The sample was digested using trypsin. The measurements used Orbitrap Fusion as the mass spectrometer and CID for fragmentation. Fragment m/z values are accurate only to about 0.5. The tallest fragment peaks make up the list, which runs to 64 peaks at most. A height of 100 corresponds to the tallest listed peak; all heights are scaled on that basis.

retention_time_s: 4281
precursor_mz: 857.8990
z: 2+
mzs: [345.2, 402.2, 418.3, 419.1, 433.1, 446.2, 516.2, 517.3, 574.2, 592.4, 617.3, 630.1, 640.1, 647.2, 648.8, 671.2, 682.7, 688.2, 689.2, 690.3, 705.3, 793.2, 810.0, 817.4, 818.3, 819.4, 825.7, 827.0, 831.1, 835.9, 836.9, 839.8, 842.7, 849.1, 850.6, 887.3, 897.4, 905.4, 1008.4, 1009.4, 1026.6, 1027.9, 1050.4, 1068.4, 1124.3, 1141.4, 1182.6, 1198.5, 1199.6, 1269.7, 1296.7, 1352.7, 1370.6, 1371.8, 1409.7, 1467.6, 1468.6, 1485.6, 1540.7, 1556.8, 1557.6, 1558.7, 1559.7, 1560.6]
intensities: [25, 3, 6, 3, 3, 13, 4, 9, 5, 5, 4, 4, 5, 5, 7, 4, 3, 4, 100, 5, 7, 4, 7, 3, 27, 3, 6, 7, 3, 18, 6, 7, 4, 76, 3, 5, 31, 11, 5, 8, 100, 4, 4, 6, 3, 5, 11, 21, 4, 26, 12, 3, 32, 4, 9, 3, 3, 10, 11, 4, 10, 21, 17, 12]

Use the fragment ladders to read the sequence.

Precursor m/z 857.8990, charge 2+, neutral mass 1713.783 Da.

y series, read from the C-terminus, beginning at water plus a proton (19.018):
y? 897.4: +878.4 = residues not identified by this step
y? 1026.6: +129.2 = E
y? 1141.4: +114.8 = D
y? 1198.5: +57.1 = G
y? 1269.7: +71.2 = A
y? 1370.6: +100.9 = T
Whole peptide (MH+) minus the last y ion: 344.2 = D with the terminal +229.16

The b-ion series, read from the N-terminus, with a start of 1.007 (one proton):
b1 345.2: +344.2 = D with the terminal +229.16
b2 446.2: +101.0 = T
b3 517.3: +71.1 = A
b4 574.2: +56.9 = G
b5 689.2: +115.0 = D
b6 818.3: +129.1 = E
b7 905.4: +87.1 = S
b8 1068.4: +163.0 = Y
b9 1182.6: +114.2 = N
b10 1296.7: +114.1 = N
b11 1409.7: +113.0 = L/I
b12 1540.7: +131.0 = M
How far from the last b ion to MH+ minus water? 156.1 = R

Answer: the peptide is [TMT6plex]-DTAGDESYNNIMR, with calculated mass 1713.783 Da. Telling L from I takes more than these masses.

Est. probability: 99%
Annotation:
m/z 345.2: b1
m/z 402.2: y3-NH3
m/z 418.3: a2
m/z 446.2: b2
m/z 516.2: y4-NH3
m/z 517.3: b3
m/z 574.2: b4
m/z 689.2: b5
m/z 690.3: b5 isotope
m/z 818.3: b6
m/z 819.4: b6 isotope
m/z 849.1: precursor-H2O++
m/z 887.3: b7-H2O
m/z 897.4: y7
m/z 905.4: b7
m/z 1009.4: y8-NH3
m/z 1026.6: y8
m/z 1068.4: b8
m/z 1141.4: y9
m/z 1182.6: b9
m/z 1198.5: y10
m/z 1199.6: y10 isotope
m/z 1269.7: y11
m/z 1296.7: b10
m/z 1352.7: y12-H2O
m/z 1370.6: y12
m/z 1371.8: y12 isotope
m/z 1409.7: b11
m/z 1540.7: b12